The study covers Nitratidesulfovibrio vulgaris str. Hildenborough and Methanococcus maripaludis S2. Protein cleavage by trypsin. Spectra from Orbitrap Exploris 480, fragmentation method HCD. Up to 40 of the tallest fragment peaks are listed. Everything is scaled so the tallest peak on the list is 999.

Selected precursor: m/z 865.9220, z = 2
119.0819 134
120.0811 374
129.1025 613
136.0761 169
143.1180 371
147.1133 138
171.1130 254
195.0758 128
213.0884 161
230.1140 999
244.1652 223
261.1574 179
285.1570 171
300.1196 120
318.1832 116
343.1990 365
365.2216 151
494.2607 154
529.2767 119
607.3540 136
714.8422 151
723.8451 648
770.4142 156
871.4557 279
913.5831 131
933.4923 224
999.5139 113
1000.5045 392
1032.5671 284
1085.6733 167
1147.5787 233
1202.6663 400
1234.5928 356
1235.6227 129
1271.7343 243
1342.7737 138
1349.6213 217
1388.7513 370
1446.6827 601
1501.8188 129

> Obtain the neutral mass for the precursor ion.
Multiplying (m/z − 1.00728) by 2 gives a neutral mass of 1729.829 Da.

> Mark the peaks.
y1 +K at 147.11 | y3 +AF at 365.22 | y4 +E at 494.26 | y5 +L at 607.35 | y6 +Y at 770.41 | y7 +T at 871.46 | y8 +E at 1000.50 | y9 +F at 1147.58 | y10 +S at 1234.59 | y11 +D at 1349.62 | y12 +P at 1446.68 | y12++ at 723.85 | b2 +GL at 171.11 | b3 +N at 285.16 | y1-H2O at 129.10 | y12-H2O++ at 714.84 | a2 at 143.12 | int. PD at 213.09 | int. PDS at 300.12 | Imm-F at 120.08 | Imm-Y at 136.08

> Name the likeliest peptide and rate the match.
GLNPDSFETYLEAFK
Reliability: 0.99

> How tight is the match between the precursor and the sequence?
m/z calculated: 865.9172. Resulting error: +5.5 ppm.

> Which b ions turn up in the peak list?
b2 and b3.

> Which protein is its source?
Aspartate--tRNA(Asp/Asn) ligase (aspS, Q6LWU0, Methanococcus maripaludis), residues 383 to 397.

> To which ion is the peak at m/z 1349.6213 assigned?
The peak at m/z 1349.6213 is the ion y11, which here means the last 11 residues (DSFETYLEAFK), charge 1+.